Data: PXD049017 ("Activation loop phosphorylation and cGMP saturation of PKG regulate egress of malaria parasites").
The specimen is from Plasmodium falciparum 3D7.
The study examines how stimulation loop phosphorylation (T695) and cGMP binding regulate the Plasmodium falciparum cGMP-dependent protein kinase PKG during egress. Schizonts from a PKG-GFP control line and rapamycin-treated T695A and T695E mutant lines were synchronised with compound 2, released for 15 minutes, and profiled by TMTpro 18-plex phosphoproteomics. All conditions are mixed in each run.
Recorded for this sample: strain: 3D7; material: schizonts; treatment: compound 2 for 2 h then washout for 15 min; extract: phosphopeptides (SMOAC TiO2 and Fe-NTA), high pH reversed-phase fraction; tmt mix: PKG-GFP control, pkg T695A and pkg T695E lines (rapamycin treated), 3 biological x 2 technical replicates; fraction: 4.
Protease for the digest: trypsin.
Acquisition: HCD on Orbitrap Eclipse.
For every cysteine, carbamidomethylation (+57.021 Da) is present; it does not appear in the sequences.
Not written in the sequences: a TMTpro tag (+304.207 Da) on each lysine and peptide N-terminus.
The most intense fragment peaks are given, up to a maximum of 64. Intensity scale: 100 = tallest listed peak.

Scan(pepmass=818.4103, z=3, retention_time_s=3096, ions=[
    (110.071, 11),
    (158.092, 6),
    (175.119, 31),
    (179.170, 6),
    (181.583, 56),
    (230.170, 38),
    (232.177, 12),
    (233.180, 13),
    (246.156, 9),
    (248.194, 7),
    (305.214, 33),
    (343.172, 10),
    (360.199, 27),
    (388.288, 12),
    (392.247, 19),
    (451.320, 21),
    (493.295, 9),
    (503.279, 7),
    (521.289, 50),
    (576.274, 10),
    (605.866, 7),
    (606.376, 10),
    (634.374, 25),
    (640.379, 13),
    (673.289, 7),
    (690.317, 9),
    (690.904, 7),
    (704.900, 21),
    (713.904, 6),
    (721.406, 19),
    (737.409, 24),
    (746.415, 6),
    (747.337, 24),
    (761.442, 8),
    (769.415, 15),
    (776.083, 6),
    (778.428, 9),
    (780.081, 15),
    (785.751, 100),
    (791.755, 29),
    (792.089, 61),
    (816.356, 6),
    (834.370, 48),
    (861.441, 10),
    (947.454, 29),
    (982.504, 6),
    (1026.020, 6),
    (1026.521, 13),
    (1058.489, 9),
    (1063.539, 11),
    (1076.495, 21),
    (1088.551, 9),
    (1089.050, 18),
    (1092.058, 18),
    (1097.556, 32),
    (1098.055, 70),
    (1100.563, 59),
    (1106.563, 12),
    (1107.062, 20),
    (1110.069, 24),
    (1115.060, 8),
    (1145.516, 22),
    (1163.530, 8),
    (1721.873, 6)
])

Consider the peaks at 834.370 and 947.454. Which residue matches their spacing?
The gap amounts to 113.084; the matching residue is leucine or isoleucine (L/I) at residue mass 113.084.

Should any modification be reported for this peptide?
Yes, it has phosphorylation on S7.

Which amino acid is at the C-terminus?
R = arginine.

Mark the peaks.
y1 +R 175.119
y2 +A 246.156
y3 +N 360.199
y5 +SE 576.274
y6 +N 690.317
y7 +G 747.337
y8 +S 834.370
y9 +I 947.454
y10 +E 1076.495
b1 +S 392.247
b2 +E 521.289
b3 +I 634.374
b4 +S 721.406
b5 +G 778.428
b6(2+) +K 605.866
y1-NH3 158.092
y3-NH3 343.172
y6-NH3 673.289
y8-H2O 816.356
y10-H2O 1058.489
y11-H3PO4 1145.516
y14-H3PO4 1721.873
y14-H3PO4(2+) 861.441
y16-H3PO4(2+) 982.504
b2-H2O 503.279
b7-H3PO4(2+) 640.379
b8-H3PO4(2+) 704.900
b9-H3PO4(2+) 761.442
a2 493.295
a3 606.376
parent-H3PO4(3+) 785.751
intact tag 305.214

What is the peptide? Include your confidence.
SEISGKS[Phospho]EISGNSENAR
Assignment confidence: firm, 99%

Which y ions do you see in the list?
y1, y2, y3, y5, y6, y7, y8, y9 and y10.

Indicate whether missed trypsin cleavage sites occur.
1 altogether: after K6.

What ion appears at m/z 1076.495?
For m/z 1076.495, the assignment is y10: the last 10 residues (EISGNSENAR), charge 1+.